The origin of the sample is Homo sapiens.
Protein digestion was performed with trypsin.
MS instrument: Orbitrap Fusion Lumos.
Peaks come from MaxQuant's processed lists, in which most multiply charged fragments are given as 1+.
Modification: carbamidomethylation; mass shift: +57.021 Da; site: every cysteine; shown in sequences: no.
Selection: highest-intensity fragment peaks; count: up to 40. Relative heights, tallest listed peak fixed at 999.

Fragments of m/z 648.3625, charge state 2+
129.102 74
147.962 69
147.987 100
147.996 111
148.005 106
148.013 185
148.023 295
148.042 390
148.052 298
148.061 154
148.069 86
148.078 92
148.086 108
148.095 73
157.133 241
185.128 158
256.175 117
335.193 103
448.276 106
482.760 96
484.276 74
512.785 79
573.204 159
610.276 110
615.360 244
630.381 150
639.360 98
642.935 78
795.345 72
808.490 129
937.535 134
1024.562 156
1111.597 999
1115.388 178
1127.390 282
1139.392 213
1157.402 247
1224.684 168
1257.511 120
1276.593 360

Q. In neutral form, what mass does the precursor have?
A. Taking the proton mass 1.00728 off the m/z and then multiplying by 2 gives 1294.710 Da.

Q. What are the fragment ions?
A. 256.175 -> y(2), 615.360 -> y(5), 808.490 -> y(7), 937.535 -> y(8), 1024.562 -> y(9), 512.785 -> y(9)^2, 1111.597 -> y(10), 1224.684 -> y(11), 185.128 -> b(2), 157.133 -> a(2), 639.360 -> precursor-H2O^2

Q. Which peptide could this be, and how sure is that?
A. ALSSEGK[Label:13C(6)15N(2)]PYVTK[Label:13C(6)15N(2)] (0.99)